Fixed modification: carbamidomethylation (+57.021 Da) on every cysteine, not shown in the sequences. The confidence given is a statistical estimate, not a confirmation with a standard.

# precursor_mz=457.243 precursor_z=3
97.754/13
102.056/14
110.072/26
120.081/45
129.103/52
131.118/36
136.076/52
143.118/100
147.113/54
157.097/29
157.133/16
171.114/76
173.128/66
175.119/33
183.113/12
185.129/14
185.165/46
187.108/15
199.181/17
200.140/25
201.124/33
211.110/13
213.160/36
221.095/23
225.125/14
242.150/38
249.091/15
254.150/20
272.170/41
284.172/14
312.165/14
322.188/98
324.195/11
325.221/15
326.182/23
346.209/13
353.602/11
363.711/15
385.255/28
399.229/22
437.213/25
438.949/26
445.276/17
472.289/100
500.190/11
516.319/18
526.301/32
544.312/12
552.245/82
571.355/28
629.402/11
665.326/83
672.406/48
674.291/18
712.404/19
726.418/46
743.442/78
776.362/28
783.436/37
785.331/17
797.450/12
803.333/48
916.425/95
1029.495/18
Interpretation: IQVILECTEHK
Estimated confidence: 0.99
Share of listed intensity explained: 20%
Protein: Large ribosomal subunit protein bL33 (rpmG, A5F9Z0)
Species: Flavobacterium johnsoniae
Residues whose order the peaks leave open: I1-Q2, C7-E9
Peak labels: 916.425: y7, 147.113: y1, 129.103: y1-H2O, 803.333: y6, 242.150: b2, 110.072: immonium H, 1029.495: y8, 674.291: y5, 785.331: y6-H2O, 102.056: immonium E, 225.125: b2-NH3, 284.172: y2, 324.195: b3-NH3

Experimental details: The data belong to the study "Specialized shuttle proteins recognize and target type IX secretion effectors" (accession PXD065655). The sample was taken from Flavobacterium johnsoniae. Recorded for this sample: strain: CJ1827 (streptomycin-resistant derivative of ATCC 17061); material: cell lysate; medium: Casitone Yeast Extract (CYE); extract: anti-GFP co-immunoprecipitation after DSSO cross-linking. Proteolysis: trypsin. The mass spectrometer was Q Exactive Plus. Peaks come from MaxQuant's processed lists, in which most multiply charged fragments are given as 1+.